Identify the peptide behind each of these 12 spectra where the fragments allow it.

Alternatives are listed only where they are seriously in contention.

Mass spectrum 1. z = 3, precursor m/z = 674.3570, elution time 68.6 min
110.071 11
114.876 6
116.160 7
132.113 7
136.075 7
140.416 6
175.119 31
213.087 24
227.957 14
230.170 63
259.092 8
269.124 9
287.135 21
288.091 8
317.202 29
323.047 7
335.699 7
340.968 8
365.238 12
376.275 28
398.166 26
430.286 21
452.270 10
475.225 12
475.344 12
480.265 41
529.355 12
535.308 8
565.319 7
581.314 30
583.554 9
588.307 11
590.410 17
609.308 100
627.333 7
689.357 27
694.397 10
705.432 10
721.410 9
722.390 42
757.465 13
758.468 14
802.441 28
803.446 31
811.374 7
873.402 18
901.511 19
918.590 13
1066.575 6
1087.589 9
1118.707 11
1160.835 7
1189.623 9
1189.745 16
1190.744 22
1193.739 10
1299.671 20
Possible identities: unknown

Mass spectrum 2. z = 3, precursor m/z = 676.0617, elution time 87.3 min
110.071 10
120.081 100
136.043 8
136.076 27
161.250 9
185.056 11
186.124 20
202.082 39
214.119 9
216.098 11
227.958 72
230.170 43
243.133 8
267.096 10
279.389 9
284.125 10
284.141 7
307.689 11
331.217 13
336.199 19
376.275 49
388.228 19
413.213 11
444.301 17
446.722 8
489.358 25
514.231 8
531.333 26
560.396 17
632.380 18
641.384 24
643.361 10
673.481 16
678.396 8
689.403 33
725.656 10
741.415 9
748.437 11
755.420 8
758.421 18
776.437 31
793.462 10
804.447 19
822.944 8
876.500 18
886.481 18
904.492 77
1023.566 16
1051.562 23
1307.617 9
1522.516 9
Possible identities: unidentified

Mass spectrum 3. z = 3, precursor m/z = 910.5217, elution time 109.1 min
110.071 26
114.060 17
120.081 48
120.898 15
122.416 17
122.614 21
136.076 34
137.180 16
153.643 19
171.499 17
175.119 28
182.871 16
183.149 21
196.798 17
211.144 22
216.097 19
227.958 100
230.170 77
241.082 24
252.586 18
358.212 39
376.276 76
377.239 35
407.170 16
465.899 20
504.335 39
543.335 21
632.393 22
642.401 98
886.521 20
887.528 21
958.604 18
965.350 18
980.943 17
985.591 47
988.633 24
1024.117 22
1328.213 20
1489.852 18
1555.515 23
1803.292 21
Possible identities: {"[TMT6plex]-EAIVPFVPIFVEEADVIQGAK[TMT6plex]": "90%"}
Modified residues: a TMT 6/10/11-plex tag on the N-terminus and a TMT 6/10/11-plex tag on K21
Backbone bonds with an ion: 7 of 20
Stretches of unproven order: E1-I3, P5-F6, P8-I17, G19-A20
Labelled peaks: 120.081 [Imm-F], 230.170 [whole tag], 358.212 [internal-PIF], 376.276 [y1], 504.335 [y3], 543.335 [b3], 632.393 [y4], 642.401 [b4], 886.521 [b6], 887.528 [b6 iso1], 985.591 [b7]

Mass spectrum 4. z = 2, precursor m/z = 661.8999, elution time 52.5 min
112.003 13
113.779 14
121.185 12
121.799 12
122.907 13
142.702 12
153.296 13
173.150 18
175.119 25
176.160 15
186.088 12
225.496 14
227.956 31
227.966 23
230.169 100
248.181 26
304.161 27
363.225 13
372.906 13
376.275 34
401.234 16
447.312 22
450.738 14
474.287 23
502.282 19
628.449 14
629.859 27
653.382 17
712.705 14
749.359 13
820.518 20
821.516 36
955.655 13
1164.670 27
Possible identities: no reliable match

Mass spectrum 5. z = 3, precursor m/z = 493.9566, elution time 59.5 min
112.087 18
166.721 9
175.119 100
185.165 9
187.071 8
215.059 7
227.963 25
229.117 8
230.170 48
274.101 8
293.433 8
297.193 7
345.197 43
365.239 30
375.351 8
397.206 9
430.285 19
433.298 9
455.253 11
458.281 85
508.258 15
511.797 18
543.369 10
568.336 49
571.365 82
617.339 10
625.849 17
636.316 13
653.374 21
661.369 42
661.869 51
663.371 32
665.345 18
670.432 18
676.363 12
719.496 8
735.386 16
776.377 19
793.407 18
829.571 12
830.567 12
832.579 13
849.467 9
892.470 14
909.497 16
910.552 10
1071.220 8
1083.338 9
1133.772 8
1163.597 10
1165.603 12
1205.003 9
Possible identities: no peptide assigned

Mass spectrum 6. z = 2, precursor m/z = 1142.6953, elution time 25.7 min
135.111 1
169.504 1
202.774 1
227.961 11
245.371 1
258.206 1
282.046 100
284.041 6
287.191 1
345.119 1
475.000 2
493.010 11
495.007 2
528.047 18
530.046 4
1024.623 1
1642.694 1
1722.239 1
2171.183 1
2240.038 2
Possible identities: no confident match

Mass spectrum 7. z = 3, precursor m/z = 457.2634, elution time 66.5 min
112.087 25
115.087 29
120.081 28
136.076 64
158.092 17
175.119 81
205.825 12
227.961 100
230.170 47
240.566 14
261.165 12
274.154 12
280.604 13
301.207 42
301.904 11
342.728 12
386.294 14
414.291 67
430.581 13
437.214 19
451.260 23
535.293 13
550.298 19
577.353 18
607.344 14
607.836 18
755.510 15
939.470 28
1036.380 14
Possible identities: {"[TMT6plex]-AIYSRLFDR": "90%"}
Modified residues: a TMT 6/10/11-plex tag on the N-terminus
Backbone bonds with an ion: 6 of 8
Stretches of unproven order: S4-R5, F7-D8
Labelled peaks: 112.087 [Imm-R-NH3], 120.081 [Imm-F], 136.076 [Imm-Y], 158.092 [y1-NH3], 175.119 [y1], 230.170 [whole tag], 301.207 [b1], 386.294 [a2], 414.291 [b2], 437.214 [y3], 451.260 [parent-H2O^3], 535.293 [y8^2], 550.298 [y4], 577.353 [b3], 939.470 [y7-NH3]

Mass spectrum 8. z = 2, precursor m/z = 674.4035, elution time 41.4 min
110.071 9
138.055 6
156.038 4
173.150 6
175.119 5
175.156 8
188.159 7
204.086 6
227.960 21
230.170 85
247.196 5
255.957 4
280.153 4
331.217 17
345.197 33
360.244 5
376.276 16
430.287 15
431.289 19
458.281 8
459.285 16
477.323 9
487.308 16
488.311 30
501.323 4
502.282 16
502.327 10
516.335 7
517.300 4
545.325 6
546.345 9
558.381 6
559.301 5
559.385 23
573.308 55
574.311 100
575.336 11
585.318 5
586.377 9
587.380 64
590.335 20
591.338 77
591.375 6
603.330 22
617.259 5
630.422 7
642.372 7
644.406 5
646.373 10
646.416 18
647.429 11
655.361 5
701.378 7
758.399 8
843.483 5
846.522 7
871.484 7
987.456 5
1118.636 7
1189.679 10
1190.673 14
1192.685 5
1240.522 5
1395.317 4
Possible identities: {"[TMT6plex]-SANAQGLTK[TMT6plex]": "70%"}
Labelled peaks: 230.170 [whole tag], 360.244 [a2], 376.276 [y1], 477.323 [y2], 502.282 [b3], 647.429 [y4], 701.378 [b5], 758.399 [b6], 843.483 [a7], 846.522 [y6], 871.484 [b7]

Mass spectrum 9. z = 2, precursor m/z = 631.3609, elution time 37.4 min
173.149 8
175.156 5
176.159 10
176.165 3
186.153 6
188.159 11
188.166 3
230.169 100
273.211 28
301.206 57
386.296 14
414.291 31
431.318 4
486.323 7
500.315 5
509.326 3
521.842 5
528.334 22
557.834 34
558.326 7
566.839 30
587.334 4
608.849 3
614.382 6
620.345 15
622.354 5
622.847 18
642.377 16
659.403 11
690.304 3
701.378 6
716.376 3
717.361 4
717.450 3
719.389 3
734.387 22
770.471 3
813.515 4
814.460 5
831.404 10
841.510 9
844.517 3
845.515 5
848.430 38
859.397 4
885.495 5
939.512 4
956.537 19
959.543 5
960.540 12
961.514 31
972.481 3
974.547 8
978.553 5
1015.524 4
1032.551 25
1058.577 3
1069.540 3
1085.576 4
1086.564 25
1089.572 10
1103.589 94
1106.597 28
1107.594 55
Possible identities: {"[TMT6plex]-AINNK[TMT6plex]DE": "90%"}
Modified residues: a TMT 6/10/11-plex tag on the N-terminus and a TMT 6/10/11-plex tag on K5
Backbone bonds with an ion: 5 of 6
Stretches of unproven order: K5-D6
Labelled peaks: 230.169 [whole tag], 273.211 [a1], 301.206 [b1], 386.296 [a2], 414.291 [b2], 528.334 [b3], 557.834 [b6^2], 587.334 [internal-NK[TMT6plex]D], 614.382 [a4], 620.345 [y3], 622.354 [parent-H2O^2], 622.847 [parent-NH3^2], 642.377 [b4], 701.378 [internal-NNK[TMT6plex]D], 716.376 [y4-H2O], 717.361 [y4-NH3], 734.387 [y4], 831.404 [y5-NH3], 848.430 [y5], 961.514 [y6]

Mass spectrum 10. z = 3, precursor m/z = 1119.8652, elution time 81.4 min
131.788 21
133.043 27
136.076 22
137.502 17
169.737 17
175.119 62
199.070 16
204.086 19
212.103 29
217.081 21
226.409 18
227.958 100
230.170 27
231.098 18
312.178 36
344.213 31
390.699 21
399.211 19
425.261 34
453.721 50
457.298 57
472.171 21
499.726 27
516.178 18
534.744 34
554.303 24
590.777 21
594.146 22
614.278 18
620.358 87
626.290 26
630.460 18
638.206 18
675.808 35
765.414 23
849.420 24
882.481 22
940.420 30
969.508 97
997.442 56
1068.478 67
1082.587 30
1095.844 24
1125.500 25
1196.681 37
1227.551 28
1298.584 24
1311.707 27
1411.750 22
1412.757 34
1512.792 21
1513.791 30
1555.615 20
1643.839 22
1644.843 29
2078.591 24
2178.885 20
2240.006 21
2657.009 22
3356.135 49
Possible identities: no peptide assigned

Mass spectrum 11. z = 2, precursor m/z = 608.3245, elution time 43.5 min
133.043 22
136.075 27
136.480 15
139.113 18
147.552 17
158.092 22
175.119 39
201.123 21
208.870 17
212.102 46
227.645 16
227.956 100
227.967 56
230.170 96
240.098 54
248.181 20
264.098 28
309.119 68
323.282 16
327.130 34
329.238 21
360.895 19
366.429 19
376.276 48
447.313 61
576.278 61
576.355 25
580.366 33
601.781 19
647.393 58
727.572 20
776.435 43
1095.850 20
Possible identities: unknown

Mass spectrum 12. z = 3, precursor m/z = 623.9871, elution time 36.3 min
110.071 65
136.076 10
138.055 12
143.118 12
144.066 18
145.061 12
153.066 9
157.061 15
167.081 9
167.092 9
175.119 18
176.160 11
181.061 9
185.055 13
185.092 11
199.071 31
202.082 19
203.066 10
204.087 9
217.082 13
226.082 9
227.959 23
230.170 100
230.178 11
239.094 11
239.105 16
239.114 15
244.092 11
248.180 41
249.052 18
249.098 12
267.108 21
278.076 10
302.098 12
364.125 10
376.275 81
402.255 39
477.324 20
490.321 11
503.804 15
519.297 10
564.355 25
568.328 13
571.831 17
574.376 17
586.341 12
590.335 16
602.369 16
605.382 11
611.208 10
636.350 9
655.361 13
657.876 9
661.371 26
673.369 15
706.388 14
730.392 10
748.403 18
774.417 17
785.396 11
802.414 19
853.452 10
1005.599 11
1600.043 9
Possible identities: {"[TMT6plex]-ATPSSEESSSNSTK[TMT6plex]": "95%"}
Modified residues: a TMT 6/10/11-plex tag on the N-terminus and a TMT 6/10/11-plex tag on K14
Backbone bonds with an ion: 7 of 13
Stretches of unproven order: A1-T2, P3-S4, E7-N11
Labelled peaks: 230.170 [whole tag], 376.275 [y1], 402.255 [b2], 477.324 [y2], 564.355 [y3], 568.328 [b4-H2O], 586.341 [b4], 655.361 [b5-H2O], 661.371 [y4-NH3], 673.369 [b5], 748.403 [y5-NH3], 774.417 [a6], 802.414 [b6]

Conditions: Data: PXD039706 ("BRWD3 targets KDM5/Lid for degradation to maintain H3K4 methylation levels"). Sample species: Drosophila melanogaster. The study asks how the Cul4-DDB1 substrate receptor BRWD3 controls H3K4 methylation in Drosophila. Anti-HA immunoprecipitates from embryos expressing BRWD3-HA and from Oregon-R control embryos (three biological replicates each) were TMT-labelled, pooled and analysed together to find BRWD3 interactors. Proteins were digested with trypsin. Data were collected with HCD fragmentation on Orbitrap Fusion.